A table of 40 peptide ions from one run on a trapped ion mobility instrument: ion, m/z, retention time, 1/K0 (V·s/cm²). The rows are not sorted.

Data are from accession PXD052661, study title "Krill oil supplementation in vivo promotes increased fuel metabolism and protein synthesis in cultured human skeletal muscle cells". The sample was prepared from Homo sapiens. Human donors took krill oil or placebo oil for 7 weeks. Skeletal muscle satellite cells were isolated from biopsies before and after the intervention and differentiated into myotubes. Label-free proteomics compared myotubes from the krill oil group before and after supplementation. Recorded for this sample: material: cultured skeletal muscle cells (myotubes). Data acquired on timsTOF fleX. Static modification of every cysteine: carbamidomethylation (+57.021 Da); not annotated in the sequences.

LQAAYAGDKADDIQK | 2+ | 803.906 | 12.5 min | 0.977
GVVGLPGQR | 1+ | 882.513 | 17.3 min | 1.250
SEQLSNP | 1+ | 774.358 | 10.2 min | 1.144
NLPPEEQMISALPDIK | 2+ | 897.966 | 41.7 min | 1.009
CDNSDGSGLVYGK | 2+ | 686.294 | 13.8 min | 0.883
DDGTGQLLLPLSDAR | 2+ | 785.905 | 40.8 min | 0.957
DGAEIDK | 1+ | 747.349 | 9.5 min | 1.142
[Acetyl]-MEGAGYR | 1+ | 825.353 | 15.3 min | 1.176
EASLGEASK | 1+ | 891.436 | 7.6 min | 1.246
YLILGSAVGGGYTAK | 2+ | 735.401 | 31.5 min | 0.959
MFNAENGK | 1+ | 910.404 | 9.0 min | 1.258
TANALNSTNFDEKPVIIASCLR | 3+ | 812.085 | 33.4 min | 0.970
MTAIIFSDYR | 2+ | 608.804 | 32.5 min | 0.857
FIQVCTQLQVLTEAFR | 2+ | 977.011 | 54.7 min | 1.068
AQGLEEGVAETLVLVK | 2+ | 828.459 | 42.2 min | 1.060
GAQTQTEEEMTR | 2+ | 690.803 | 8.7 min | 0.877
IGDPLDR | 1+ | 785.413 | 15.2 min | 1.166
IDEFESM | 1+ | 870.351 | 26.4 min | 1.222
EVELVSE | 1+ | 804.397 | 21.6 min | 1.179
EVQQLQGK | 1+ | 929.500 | 7.8 min | 1.264
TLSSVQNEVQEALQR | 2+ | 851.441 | 32.5 min | 0.998
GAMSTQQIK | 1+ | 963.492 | 8.7 min | 1.274
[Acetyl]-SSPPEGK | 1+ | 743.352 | 7.3 min | 1.107
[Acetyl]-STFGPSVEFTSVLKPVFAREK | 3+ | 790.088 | 55.5 min | 0.963
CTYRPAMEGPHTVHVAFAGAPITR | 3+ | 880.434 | 24.3 min | 0.939
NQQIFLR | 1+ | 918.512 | 18.1 min | 1.269
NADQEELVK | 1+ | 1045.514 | 10.4 min | 1.275
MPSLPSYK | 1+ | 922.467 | 21.8 min | 1.271
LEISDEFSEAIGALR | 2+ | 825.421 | 49.2 min | 0.949
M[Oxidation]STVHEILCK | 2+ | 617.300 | 12.3 min | 0.860
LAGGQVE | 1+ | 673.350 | 9.8 min | 1.075
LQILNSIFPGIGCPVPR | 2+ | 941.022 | 53.2 min | 1.037
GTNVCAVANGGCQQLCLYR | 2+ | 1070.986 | 26.8 min | 1.093
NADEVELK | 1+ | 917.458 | 11.1 min | 1.273
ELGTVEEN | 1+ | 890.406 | 13.4 min | 1.211
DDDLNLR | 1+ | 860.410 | 15.3 min | 1.229
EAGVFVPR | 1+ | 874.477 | 17.8 min | 1.239
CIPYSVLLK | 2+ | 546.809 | 32.7 min | 0.868
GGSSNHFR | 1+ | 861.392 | 11.4 min | 1.203
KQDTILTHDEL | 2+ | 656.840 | 18.5 min | 0.882